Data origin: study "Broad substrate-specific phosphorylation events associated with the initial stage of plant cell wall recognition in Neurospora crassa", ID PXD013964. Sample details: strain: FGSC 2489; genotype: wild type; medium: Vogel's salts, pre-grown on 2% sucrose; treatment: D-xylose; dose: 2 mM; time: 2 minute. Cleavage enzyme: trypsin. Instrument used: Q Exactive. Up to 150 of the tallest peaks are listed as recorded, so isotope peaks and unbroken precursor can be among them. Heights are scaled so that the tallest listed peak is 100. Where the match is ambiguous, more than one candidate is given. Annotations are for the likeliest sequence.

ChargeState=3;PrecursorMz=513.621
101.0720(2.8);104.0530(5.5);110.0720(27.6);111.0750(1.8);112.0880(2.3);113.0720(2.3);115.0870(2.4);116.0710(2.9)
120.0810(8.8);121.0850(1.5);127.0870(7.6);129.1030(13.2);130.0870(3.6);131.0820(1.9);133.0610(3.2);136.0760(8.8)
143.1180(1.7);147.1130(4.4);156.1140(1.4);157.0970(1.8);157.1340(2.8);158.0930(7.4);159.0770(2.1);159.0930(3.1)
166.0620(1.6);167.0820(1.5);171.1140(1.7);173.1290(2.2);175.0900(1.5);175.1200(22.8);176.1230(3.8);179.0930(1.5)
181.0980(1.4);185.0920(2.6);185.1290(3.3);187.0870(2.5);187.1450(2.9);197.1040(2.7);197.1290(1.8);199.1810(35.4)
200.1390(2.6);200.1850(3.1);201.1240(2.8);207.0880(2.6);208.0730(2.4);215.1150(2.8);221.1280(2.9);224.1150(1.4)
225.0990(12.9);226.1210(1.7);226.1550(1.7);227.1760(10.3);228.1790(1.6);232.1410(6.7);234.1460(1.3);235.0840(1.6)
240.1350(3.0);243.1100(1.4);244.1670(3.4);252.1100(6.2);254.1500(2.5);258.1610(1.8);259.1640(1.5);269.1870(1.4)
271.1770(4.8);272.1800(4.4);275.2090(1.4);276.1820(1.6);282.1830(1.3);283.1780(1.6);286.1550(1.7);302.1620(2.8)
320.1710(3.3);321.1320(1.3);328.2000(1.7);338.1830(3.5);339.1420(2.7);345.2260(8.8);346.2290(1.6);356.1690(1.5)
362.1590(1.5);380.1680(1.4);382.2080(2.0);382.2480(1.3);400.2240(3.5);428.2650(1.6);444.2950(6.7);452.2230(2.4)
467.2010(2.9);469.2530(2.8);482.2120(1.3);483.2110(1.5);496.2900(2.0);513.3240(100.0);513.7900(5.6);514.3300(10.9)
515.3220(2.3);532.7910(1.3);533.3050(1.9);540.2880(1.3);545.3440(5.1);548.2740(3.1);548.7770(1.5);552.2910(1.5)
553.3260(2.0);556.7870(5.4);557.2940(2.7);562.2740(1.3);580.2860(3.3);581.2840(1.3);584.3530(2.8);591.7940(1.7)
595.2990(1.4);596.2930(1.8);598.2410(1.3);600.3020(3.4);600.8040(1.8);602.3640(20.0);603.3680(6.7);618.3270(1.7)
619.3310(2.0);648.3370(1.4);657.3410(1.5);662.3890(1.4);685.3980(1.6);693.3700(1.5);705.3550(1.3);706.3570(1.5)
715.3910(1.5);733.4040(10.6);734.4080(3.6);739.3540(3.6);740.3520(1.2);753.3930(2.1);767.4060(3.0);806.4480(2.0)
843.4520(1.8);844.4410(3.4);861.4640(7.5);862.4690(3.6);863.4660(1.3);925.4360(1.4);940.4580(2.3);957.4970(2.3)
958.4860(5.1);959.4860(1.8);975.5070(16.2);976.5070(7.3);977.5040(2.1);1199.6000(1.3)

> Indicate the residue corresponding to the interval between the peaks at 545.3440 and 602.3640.
Measured gap 57.0200 versus residue mass 57.0215: a match to glycine (G).

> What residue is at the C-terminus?
R, that is, arginine.

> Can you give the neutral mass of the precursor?
That works out to 1537.841 Da: (m/z − 1.00728) × 3.

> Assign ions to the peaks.
175.12 (y1 +R), 232.14 (y2 +G), 345.23 (y3 +I), 444.30 (y4 +V), 545.34 (y5 +T), 602.36 (y6 +G), 733.40 (y7 +M), 861.46 (y8 +Q), 975.51 (y9 +N), 556.79 (y10²⁺ +H), 1199.60 (y11 +S), 600.30 (y11²⁺), 227.18 (b2 +LL), 806.45 (b7), 469.25 (b8²⁺ +M), 158.09 (y1-NH3), 215.12 (y2-NH3), 328.20 (y3-NH3), 584.35 (y6-H2O), 715.39 (y7-H2O), 843.45 (y8-H2O), 844.44 (y8-NH3), 957.50 (y9-H2O), 958.49 (y9-NH3), 548.27 (y10-NH3²⁺), 591.79 (y11-NH3²⁺), 648.34 (y12-NH3²⁺), 199.18 (a2), 131.08 (internal GT-CO), 143.12 (internal IG-CO), 159.08 (internal GT), 171.11 (internal IG), 173.13 (internal IS-CO), 197.10 (internal SH-CO), 201.12 (internal IS), 207.09 (internal SH-H2O), 224.12 (internal HN-CO), 225.10 (internal SH), 243.11 (internal NQ), 252.11 (internal HN), 320.17 (internal ISH-H2O), 321.13 (internal SHN-H2O), 338.18 (internal ISH), 339.14 (internal SHN), 380.17 (internal HNQ), 452.22 (internal ISHN), 467.20 (internal SHNQ), 101.07 (Imm-Q), 104.05 (Imm-M), 110.07 (Imm-H), 112.09 (Imm-R-NH3), 111.08 (Imm-H 13C), 176.12 (y1 13C), 200.19 (a2 13C), 228.18 (b2 13C), 346.23 (y3 13C), 548.78 (y10-NH3²⁺ 13C), 557.29 (y10²⁺ 13C), 600.80 (y11²⁺ 13C), 603.37 (y6 13C), 734.41 (y7 13C), 862.47 (y8 13C), 863.47 (y8 13C2), 959.49 (y9-NH3 13C), 976.51 (y9 13C), 977.50 (y9 13C2)

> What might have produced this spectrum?
LLISHNQMGTVIGR (prob. 99%)

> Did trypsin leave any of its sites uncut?
Zero.

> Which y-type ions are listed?
y1, y2, y3, y4, y5, y6, y7, y8, y9, y10 and y11.

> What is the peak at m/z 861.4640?
Identity of m/z 861.4640: y8 - the last 8 residues (QMGTVIGR), charge 1+.